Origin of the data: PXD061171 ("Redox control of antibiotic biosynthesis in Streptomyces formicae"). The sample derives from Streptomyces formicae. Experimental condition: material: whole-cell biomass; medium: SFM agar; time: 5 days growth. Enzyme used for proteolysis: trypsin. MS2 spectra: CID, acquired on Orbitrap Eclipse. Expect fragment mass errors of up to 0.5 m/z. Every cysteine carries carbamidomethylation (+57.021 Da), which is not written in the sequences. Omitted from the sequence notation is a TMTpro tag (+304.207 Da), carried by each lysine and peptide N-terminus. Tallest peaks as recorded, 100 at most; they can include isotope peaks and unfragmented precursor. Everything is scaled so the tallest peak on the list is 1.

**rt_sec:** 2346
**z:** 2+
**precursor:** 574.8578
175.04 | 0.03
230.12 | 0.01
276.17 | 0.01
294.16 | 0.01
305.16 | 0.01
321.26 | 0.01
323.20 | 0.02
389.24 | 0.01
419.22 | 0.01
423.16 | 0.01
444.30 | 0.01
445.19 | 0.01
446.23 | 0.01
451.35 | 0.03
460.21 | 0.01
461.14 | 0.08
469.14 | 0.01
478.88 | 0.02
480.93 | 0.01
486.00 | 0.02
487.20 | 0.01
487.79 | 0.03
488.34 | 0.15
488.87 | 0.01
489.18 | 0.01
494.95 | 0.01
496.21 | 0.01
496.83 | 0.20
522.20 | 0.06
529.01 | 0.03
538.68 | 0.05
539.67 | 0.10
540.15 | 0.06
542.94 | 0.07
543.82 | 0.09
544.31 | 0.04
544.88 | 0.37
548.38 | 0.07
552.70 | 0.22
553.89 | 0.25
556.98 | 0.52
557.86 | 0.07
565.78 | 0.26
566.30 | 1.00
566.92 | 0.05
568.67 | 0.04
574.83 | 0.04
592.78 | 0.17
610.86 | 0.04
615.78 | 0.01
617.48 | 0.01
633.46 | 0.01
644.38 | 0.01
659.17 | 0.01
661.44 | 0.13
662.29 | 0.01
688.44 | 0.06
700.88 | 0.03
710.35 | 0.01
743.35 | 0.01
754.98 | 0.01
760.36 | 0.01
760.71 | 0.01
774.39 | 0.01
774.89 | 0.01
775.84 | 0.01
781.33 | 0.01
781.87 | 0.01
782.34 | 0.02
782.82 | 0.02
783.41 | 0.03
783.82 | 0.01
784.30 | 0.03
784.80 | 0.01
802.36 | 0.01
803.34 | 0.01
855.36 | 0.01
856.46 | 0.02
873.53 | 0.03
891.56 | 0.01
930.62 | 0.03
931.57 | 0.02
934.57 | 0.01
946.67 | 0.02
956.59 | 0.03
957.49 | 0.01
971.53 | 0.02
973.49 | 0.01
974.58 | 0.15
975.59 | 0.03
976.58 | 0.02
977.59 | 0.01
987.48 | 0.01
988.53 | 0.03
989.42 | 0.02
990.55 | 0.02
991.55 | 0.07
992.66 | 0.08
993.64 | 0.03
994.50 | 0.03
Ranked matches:
* RAEVLTR [very high]
Formula: C43[13C]7H90N14[15N]2O14; Calculated mass: 1147.6998 Da; Precursor mass error: +1.1 ppm; Backbone bonds with an ion: 4 of 6; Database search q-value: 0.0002; From protein: Putative DNA-binding protein (KY5_4229c, A0A291QCM6); Observed mass: 1147.701 Da
Peaks accounted for: precursor-H2O++ 566.30, b6 974.58, y4 488.34, b3 661.44, y6 688.44, y1 175.04, b6 M+1 975.59, b6-H2O 956.59, b5 873.53, b3 M+1 662.29, b6-H2O M+1 957.49